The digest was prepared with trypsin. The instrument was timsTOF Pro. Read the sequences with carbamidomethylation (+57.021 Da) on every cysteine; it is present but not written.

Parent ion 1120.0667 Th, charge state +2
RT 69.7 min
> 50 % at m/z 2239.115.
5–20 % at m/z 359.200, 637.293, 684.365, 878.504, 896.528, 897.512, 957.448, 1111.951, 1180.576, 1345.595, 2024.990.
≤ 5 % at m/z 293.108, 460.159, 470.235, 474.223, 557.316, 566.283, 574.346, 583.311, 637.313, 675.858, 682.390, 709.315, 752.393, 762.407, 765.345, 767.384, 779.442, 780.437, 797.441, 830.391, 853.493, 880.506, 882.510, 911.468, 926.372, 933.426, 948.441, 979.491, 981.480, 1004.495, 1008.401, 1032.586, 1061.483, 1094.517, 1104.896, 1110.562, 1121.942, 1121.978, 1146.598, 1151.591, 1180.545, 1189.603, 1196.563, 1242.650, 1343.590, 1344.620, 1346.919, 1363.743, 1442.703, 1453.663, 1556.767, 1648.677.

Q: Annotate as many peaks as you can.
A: 359.200 [y_3] | 470.235 [int INNQ] | 474.223 [y_4] | 637.293 [y_5] | 684.365 [b_6] | 765.345 [y_6] | 779.442 [b_7-H2O] | 780.437 [b_7-NH3] | 797.441 [b_7] | 878.504 [b_8-H2O] | 896.528 [b_8] | 979.491 [y_8] | 1004.495 [y_17-NH3^2] | 1146.598 [b_10] | 1180.545 [y_10] | 1242.650 [b_11-H2O] | 1343.590 [y_11] | 1442.703 [y_12] | 2024.990 [y_17] | 2239.115 [p]

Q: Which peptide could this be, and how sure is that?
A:
- TIINNQLVYSNTLQYDPSR (secure)

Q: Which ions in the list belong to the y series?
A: y3, y4, y5, y6, y8, y10, y11, y12 and y17.

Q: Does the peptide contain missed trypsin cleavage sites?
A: None.

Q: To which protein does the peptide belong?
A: Zona pellucida sperm-binding protein 3 (zp3d.2, A0A8C9Y464, Sander lucioperca), residues 162 to 180.